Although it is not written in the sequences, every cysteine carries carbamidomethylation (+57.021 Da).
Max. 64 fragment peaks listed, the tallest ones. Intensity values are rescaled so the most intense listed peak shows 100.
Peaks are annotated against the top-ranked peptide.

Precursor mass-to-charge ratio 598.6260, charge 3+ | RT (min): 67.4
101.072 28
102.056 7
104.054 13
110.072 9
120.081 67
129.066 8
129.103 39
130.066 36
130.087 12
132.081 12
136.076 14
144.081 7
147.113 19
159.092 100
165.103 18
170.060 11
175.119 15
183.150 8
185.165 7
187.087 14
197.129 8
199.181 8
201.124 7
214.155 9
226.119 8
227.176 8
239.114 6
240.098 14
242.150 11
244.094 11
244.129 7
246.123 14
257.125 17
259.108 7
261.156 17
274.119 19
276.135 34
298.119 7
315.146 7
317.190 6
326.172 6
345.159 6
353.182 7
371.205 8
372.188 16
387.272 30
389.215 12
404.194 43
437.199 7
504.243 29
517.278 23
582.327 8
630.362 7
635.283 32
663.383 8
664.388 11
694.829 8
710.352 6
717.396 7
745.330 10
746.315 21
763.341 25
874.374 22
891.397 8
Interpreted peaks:
- y1+, 147.113
- y2+, 261.156
- y3+, 389.215
- y4+, 504.243
- y5+, 635.283
- y6+, 763.341
- y7+, 891.397
- b2+, 276.135
- b3+, 404.194
- b4+, 517.278
- b5+, 630.362
- b6+, 717.396
- y1-H2O+, 129.103
- y1-NH3+, 130.087
- y2-NH3+, 244.129
- y3-H2O+, 371.205
- y3-NH3+, 372.188
- y6-H2O+, 745.330
- y6-NH3+, 746.315
- y7-NH3+, 874.374
- y7-H2O++, 437.199
- b2-NH3+, 259.108
- int. IL-CO, 199.181
- int. LS, 201.124
- int. QI-CO, 214.155
- int. IL, 227.176
- int. QI, 242.150
- int. DQ, 244.094
- int. SW-CO, 246.123
- int. QQ, 257.125
- int. SW, 274.119
- int. WQ, 315.146
- imm. Q, 101.072
- imm. M, 104.054
- imm. F, 120.081
- imm. W, 159.092
Rank 1: FQQILSWQQMDQNK
Confidence: 99%
Alternatives: nothing close
Mods: none
Elemental formula: C79H120N22O24S
Error: -0.3 ppm
Organism: Homo sapiens
Precursor neutral mass: 1792.856 Da
Residues the ladder does not order: F1-Q2

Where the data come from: The sample was obtained from Homo sapiens. Sample details: material: kidney tissue; method: LC-MS/MS, Q Exactive HF. The digestion used trypsin. Peptides were fragmented with HCD.